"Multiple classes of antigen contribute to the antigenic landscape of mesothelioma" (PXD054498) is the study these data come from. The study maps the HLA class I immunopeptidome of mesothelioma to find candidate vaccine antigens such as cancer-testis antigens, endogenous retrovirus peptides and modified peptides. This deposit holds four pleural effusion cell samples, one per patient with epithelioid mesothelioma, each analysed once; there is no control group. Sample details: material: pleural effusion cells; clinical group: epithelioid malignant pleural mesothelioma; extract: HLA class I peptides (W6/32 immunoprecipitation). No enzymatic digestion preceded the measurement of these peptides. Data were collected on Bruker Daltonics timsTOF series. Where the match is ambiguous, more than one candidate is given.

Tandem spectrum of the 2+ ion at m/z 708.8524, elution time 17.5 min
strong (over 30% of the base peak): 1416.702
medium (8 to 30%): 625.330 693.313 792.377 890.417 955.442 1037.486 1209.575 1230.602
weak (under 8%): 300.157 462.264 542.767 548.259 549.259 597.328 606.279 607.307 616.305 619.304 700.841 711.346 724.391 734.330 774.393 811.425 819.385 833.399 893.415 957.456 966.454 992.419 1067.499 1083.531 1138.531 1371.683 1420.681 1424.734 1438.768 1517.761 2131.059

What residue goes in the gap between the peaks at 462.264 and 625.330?
The gap amounts to 163.066; the matching residue is tyrosine (Y) at residue mass 163.063.

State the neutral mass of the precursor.
Multiplying (m/z − 1.00728) by 2 gives a neutral mass of 1415.690 Da.

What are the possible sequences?
SVFKYVSGSSAER
Confidence: 99%

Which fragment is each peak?
462.264: b4, 549.259: y5, 597.328: a5, 606.279: y6, 625.330: b5, 693.313: y7, 724.391: b6, 792.377: y8, 811.425: b7, 955.442: y9, 1083.531: y10, 1230.602: y11, 1416.702: p

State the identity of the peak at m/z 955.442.
The peak at m/z 955.442 is the ion y9, which here means the last 9 residues (YVSGSSAER), charge 1+.